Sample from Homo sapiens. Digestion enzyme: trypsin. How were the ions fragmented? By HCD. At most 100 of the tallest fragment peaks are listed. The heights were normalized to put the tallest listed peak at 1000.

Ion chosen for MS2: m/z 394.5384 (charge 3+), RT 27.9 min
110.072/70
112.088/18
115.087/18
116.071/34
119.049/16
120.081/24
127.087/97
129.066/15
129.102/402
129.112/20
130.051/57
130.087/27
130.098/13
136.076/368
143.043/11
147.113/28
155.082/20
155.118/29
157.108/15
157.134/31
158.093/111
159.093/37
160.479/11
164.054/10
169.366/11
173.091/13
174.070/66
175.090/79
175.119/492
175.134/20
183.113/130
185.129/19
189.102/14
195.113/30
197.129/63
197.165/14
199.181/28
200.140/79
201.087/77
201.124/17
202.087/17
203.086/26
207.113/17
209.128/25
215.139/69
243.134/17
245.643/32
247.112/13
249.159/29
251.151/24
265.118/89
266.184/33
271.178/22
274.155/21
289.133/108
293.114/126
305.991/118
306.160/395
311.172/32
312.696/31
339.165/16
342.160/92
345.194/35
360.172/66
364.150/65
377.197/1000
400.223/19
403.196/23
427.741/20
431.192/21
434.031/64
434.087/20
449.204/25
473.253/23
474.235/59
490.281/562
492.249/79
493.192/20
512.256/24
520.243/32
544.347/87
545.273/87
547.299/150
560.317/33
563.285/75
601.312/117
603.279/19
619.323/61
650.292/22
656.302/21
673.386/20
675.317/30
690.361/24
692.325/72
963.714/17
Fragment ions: 175.119 -> y1, 306.160 -> y2, 377.197 -> y3, 189.102 -> y3^2, 490.281 -> y4, 245.643 -> y4^2, 619.323 -> y5, 690.361 -> y6, 200.140 -> b2, 492.249 -> b4, 563.285 -> b5, 692.325 -> b6, 157.108 -> y1-H2O, 158.093 -> y1-NH3, 289.133 -> y2-NH3, 360.172 -> y3-NH3, 473.253 -> y4-NH3, 601.312 -> y5-H2O, 183.113 -> b2-NH3, 345.194 -> b3-H2O, 474.235 -> b4-H2O, 545.273 -> b5-H2O, 157.134 -> int(LA-CO), 173.091 -> int(EA-CO), 175.090 -> int(AM-CO), 185.129 -> int(LA), 201.087 -> int(EA), 203.086 -> int(AM), 215.139 -> int(EL-CO), 243.134 -> int(EL), 265.118 -> int(YE-CO), 293.114 -> int(YE), 364.150 -> int(YEA), 493.192 -> int(YEAE), 112.088 -> Imm-R-NH3, 136.076 -> Imm-Y
Candidate: AKYEAELAMR
How sure: secure, 99%
Close rivals: none in contention
Mods: none
Monoisotopic mass: 1180.5910 Da
Explained intensity: 67%
Protein: Keratin, type I cuticular Ha2 (KRT32, Q14532)
Protein positions: 183-192
Organism: Homo sapiens
Observed mass: 1180.593 Da
Residues whose order the peaks leave open: A1-K2, Y3-E4